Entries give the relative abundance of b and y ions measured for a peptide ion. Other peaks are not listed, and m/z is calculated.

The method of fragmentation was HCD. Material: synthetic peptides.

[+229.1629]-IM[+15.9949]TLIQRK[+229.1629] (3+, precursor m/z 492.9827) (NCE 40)
266.692 ... 6 y2 2+
330.721 ... 7 y3 2+
343.254 ... 37 b1
376.276 ... 85 y1
387.263 ... 6 y4 2+
443.805 ... 100 y5 2+
490.290 ... 13 b2
494.329 ... 22 y6 2+
532.377 ... 3 y2
567.847 ... 1 y7 2+
591.337 ... 31 b3
704.421 ... 13 b4
773.519 ... 7 y4
817.505 ... 3 b5
886.604 ... 4 y5
945.564 ... 3 b6
987.651 ... 6 y6

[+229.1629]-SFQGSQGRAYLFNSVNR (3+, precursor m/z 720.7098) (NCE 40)
175.119 ... 100 y1
289.162 ... 13 y2
317.202 ... 37 b1
388.230 ... 9 y3
464.271 ... 29 b2
475.262 ... 15 y4
539.286 ... 18 b8 2+
574.804 ... 7 b9 2+
589.305 ... 25 y5
592.329 ... 31 b3
620.333 ... 3 y10 2+
648.844 ... 5 y11 2+
649.351 ... 34 b4
656.336 ... 31 b10 2+
712.878 ... 40 b11 2+
736.383 ... 69 b5
756.389 ... 3 y13 2+
784.900 ... 8 y14 2+
786.412 ... 21 b12 2+
843.433 ... 28 b13 2+
848.929 ... 6 y15 2+
849.458 ... 43 y7
864.441 ... 18 b6
886.950 ... 13 b14 2+
921.463 ... 9 b7
922.464 ... 18 y16 2+
936.484 ... 4 b15 2+
993.505 ... 21 b16 2+
1012.521 ... 29 y8
1083.558 ... 39 y9

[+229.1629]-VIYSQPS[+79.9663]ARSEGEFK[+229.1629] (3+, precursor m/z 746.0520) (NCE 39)
329.239 ... 100 b1
376.276 ... 50 y1
442.323 ... 51 b2
523.344 ... 27 y2
541.296 ... 3 y7 2+
576.814 ... 27 y8 2+
605.386 ... 25 b3
692.418 ... 27 b4
709.408 ... 40 y4
820.477 ... 34 b5
838.451 ... 8 y5
925.483 ... 22 y6

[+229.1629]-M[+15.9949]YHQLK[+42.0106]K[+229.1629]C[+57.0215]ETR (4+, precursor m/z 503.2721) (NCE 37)
175.119 ... 21 y1
276.167 ... 48 y2
339.168 ... 12 b3 2+
377.206 ... 10 b1
403.197 ... 19 b4 2+
405.209 ... 4 y3
445.254 ... 5 y8 3+
459.739 ... 4 b5 2+
461.753 ... 27 y5 2+
482.616 ... 8 b7 3+
490.940 ... 9 y9 3+
535.960 ... 3 b8 3+
540.269 ... 17 b2
544.792 ... 3 b6 2+
545.294 ... 4 y10 3+
546.805 ... 58 y6 2+
565.240 ... 13 y4
578.974 ... 4 b9 3+
603.347 ... 100 y7 2+
667.377 ... 76 y8 2+
677.328 ... 17 b3
735.906 ... 4 y9 2+
817.438 ... 3 y10 2+

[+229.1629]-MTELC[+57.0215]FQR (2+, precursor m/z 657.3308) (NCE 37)
175.119 ... 100 y1
303.178 ... 8 y2
361.211 ... 26 b1
450.246 ... 8 y3
462.258 ... 12 b2
591.301 ... 65 b3
610.277 ... 10 y4
704.385 ... 55 b4
723.361 ... 31 y5
852.403 ... 11 y6
864.416 ... 53 b5
953.451 ... 38 y7
1011.484 ... 14 b6

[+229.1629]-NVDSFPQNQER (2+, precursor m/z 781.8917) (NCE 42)
175.119 ... 93 y1
304.162 ... 12 y2
344.213 ... 100 b1
432.220 ... 11 y3
443.282 ... 25 b2
546.263 ... 9 y4
558.308 ... 98 b3
645.341 ... 60 b4
674.322 ... 4 y5
771.374 ... 26 y6
792.409 ... 40 b5
889.462 ... 2 b6
918.443 ... 7 y7
1005.475 ... 45 y8
1017.520 ... 3 b7
1120.502 ... 6 y9
1219.570 ... 4 y10
1388.664 ... 3 b10

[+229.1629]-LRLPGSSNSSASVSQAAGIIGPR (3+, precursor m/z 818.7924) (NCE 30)
175.119 ... 5 y1
329.193 ... 14 y3
442.277 ... 14 y4
527.814 ... 10 b8 2+
571.330 ... 19 b9 2+
612.383 ... 24 y6
614.846 ... 33 b10 2+
650.365 ... 48 b11 2+
683.420 ... 43 y7
693.881 ... 86 b12 2+
743.415 ... 57 b13 2+
754.457 ... 48 y8
786.931 ... 52 b14 2+
850.960 ... 33 b15 2+
882.516 ... 33 y9
886.479 ... 38 b16 2+
921.997 ... 19 b17 2+
950.508 ... 19 b18 2+
969.548 ... 100 y10
1007.050 ... 10 b19 2+
1054.621 ... 5 b8
1063.592 ... 10 b20 2+
1068.616 ... 24 y11
1155.648 ... 33 y12
1226.685 ... 14 y13
1228.685 ... 5 b10
1299.722 ... 10 b11
1313.717 ... 5 y14
1386.754 ... 10 b12
1485.822 ... 5 b13

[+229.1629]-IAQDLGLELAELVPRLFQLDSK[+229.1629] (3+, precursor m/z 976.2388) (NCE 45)
343.254 ... 91 b1
376.276 ... 56 y1
414.291 ... 43 b2
463.308 ... 66 y2
542.350 ... 26 b3
578.335 ... 18 y3
657.377 ... 100 b4
666.896 ... 5 y9 2+
691.419 ... 12 y4
716.430 ... 4 y10 2+
770.461 ... 28 b5
819.477 ... 11 y5
827.482 ... 80 b6
940.567 ... 25 b7
966.546 ... 10 y6
1069.609 ... 43 b8
1079.630 ... 10 y7
1135.670 ... 4 y18 2+
1182.693 ... 12 b9
1253.730 ... 9 b10
1332.784 ... 5 y9
1382.773 ... 7 b11
1745.016 ... 3 y13

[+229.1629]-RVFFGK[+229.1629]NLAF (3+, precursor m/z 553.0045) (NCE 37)
166.086 ... 50 y1
193.639 ... 12 b1 2+
237.123 ... 22 y2
386.271 ... 6 b1
597.382 ... 17 b6 2+
654.403 ... 100 b7 2+
710.945 ... 31 b8 2+
746.464 ... 18 b9 2+
779.477 ... 7 b4
836.498 ... 9 b5
878.530 ... 9 y6
1025.598 ... 5 y7